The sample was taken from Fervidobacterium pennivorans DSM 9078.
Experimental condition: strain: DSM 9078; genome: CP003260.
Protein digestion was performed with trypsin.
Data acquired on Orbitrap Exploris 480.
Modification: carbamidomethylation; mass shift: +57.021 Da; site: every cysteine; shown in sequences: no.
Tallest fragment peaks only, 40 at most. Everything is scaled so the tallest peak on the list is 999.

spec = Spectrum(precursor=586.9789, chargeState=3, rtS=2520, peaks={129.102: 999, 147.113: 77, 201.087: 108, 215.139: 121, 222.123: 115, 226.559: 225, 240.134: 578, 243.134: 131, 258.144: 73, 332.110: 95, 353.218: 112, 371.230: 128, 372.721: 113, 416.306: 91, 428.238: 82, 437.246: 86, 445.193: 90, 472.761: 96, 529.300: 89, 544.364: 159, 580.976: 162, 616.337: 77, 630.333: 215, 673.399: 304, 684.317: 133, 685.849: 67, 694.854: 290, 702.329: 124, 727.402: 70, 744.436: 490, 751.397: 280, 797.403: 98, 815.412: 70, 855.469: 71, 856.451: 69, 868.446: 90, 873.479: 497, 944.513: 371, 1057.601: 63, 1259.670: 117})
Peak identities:
  129.102 y1-H2O
  240.134 b2-H2O
  873.479 y7
  744.436 y6
  944.513 y8
  673.399 y5
  694.854 y12++
  751.397 y13++
  630.333 y11++
  580.976 p-H2O+++
  684.317 b6-H2O
  243.134 int(IE)
  371.230 b3
  702.329 b6
  215.139 int(IE-CO)
  1259.670 y11
  372.721 y6++
  353.218 b3-H2O
  201.087 int(AE)
  797.403 b7-H2O
  472.761 y8++
  332.110 int(ESD)
  868.446 b8-H2O
  445.193 int(IESD)
  529.300 y9++
  437.246 y7++
  428.238 y7-H2O++
  147.113 y1
  258.144 b2
  855.469 y7-H2O
  727.402 y6-NH3
  815.412 b7
  856.451 y7-NH3
  685.849 y12-H2O++
  1057.601 y9
Match: EKIESDLAEAEQLRK
How sure: very strong
Explained intensity: 91%
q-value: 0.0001
Protein: ATP synthase subunit b (atpF, H9UB89)
Taxon: Fervidobacterium pennivorans
Observed mass: 1757.915 Da